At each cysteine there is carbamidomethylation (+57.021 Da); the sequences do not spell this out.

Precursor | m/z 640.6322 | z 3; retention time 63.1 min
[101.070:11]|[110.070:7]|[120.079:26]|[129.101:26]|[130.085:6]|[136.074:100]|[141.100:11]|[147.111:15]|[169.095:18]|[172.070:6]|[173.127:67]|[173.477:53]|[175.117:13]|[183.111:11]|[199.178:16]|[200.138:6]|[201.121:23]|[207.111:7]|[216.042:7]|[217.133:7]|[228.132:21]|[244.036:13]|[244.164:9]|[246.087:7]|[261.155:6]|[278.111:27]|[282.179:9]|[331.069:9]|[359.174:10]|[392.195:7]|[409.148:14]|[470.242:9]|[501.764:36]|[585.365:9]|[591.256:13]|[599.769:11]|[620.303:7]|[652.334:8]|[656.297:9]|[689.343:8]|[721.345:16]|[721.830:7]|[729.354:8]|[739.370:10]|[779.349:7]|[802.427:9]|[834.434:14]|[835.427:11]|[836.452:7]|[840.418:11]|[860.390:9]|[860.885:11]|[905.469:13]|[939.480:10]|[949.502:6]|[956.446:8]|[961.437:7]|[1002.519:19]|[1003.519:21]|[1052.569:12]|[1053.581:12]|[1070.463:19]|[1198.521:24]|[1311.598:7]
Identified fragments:
mz,ion
136.07,imm(Y)
173.13,a(2)
1198.52,y(10)
201.12,b(2)
1070.46,y(9)
721.35,y(6)-H2O
409.15,internal YNM
591.26,b(5)-H2O
175.12,y(1)
183.11,b(2)-H2O
860.89,y(14)(2+)+i
599.77,y(10)(2+)
101.07,imm(Q)
840.42,y(7)
359.17,internal NMI
739.37,y(6)
860.39,y(14)(2+)
656.30,y(11)(2+)
652.33,y(5)
721.83,y(12)(2+)
1311.60,y(11)
Peptide: SLYNMIQDDTSGEYKR
ID confidence: 99%
Mods: none; Formula: C81H126N22O30S; Precursor error: +0.9 ppm; Protein match: Annexin (H4Q32_021080, A0ABQ8M294); Neutral mass: 1918.875 Da
Further peaks fit a co-eluting peptide: GGYPALTEVMNK/2 at m/z 640.32, with y(1) 147.11, y(2) 261.16, b(3) 278.11, y(3) 392.20, y(5) 620.30, y(7) 834.43, y(8) 905.47, y(9) 1002.52

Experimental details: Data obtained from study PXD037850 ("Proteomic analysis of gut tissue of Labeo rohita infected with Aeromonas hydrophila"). Derived from Labeo rohita. Experimental condition: material: intestine tissue; treatment: vehicle (PBS injection); time: 48 hours post infection. The proteins underwent trypsin digestion. Data were collected with HCD fragmentation on Orbitrap Fusion.